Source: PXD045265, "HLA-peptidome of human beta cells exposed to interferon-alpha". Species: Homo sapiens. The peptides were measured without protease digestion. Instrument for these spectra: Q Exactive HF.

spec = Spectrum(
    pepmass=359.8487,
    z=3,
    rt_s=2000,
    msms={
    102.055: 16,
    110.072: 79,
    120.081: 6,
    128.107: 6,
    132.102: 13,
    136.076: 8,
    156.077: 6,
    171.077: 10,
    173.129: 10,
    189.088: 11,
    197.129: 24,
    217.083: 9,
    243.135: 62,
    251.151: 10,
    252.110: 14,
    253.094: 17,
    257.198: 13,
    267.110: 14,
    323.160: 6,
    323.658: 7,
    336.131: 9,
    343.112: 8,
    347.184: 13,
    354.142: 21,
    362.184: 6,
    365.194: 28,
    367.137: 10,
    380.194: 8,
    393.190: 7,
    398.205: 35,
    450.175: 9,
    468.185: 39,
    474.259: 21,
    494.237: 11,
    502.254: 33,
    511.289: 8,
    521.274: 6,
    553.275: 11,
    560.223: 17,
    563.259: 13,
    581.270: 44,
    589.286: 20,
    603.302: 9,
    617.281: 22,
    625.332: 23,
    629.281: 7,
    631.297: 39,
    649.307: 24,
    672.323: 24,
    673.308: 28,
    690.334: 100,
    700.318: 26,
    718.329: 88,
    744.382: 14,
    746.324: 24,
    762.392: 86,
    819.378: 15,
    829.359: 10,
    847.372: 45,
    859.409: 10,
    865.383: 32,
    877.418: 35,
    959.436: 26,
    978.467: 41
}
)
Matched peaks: y6 (762.392), immonium H (110.072), y2-H2O (243.135), y8 (978.467), int. TDHN (468.185), y3 (398.205), y7 (877.418), int. HNLH (502.254), int. HNL (365.194), y5 (625.332), int. TDH (354.142), immonium E (102.055), y6-H2O (744.382), y1 (132.102), int. NLHE (494.237), int. DHN (367.137), y7-H2O (859.409), a2 (173.129), int. TDH-H2O (336.131), y4 (511.289), y3-H2O (380.194)
Candidates, best first:
  VTDHNLHEL 0.99
Modified residues: none | Chemical formula: C46H72N14O16 | Calculated monoisotopic mass: 1076.5251 Da | Precursor mass error: -0.7 ppm | Matched intensity: 41% | Precursor neutral mass: 1076.524 Da | Residues whose order the peaks leave open: H7-E8